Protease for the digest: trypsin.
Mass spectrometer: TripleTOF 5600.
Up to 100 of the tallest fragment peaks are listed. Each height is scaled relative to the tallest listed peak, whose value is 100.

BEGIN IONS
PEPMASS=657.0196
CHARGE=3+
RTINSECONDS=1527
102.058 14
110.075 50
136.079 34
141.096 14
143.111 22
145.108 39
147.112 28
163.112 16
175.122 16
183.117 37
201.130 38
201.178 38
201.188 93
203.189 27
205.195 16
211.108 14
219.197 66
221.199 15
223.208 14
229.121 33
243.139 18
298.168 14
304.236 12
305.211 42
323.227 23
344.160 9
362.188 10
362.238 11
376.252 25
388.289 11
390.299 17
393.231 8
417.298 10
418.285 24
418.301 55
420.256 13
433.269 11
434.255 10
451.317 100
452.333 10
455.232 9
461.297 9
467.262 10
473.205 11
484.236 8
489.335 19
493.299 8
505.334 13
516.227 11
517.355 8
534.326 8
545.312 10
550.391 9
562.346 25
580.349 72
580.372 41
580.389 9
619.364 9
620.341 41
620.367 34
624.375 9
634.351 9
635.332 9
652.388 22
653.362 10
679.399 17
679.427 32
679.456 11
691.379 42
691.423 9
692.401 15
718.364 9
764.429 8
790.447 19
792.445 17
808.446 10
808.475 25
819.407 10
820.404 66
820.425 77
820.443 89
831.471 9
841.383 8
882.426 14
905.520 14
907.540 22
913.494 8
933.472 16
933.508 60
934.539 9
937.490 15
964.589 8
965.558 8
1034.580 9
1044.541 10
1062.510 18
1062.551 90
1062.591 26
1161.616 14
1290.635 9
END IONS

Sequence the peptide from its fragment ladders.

For the precursor at m/z 657.0196 in charge state 3+, the neutral mass is 1968.037 Da.

For the y series, read from the C-terminus and start from water plus a proton (19.018):
y1 451.317: +432.299 = K(+304.21)
y2 580.372: +129.055 = E
y3 679.427: +99.055 = V
y4 808.475: +129.048 = E
y5 907.540: +99.065 = V
Intact peptide (MH+) less the final y ion: 1061.50 = residues left unassigned

b fragments, read from the N-terminus, starting with one proton (1.007):
b1 418.301: +417.294 = L/I with the terminal +304.21
b2 505.334: +87.033 = S
b3 620.367: +115.033 = D
b5 820.443: +200.076 = a mass that would fit A + E
b6 933.508: +113.065 = L/I
b7 1062.551: +129.043 = E
b8 1161.616: +99.065 = V

Combined: [iTRAQ8plex]-LSD<200.076>LEVEVEK[iTRAQ8plex]. These steps give only the mass of each gap. Mass does not tell L from I, so L stands for either.

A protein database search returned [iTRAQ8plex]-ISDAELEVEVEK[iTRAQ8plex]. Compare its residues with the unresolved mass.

200.076 Da is AE, whose residues add up to 200.080.
Whole peptide: calculated 1968.088 Da, measured 1968.037.

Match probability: 99%
Ion assignments: 305.211: cleaved tag, 390.299: a1, 418.301: b1, 451.317: y1, 505.334: b2, 562.346: y2-H2O, 580.372: y2, 620.367: b3, 679.427: y3, 691.379: b4, 790.447: y4-H2O, 792.445: a5, 808.475: y4, 820.443: b5, 905.520: a6, 907.540: y5, 933.508: b6, 1044.541: b7-H2O, 1062.551: b7, 1161.616: b8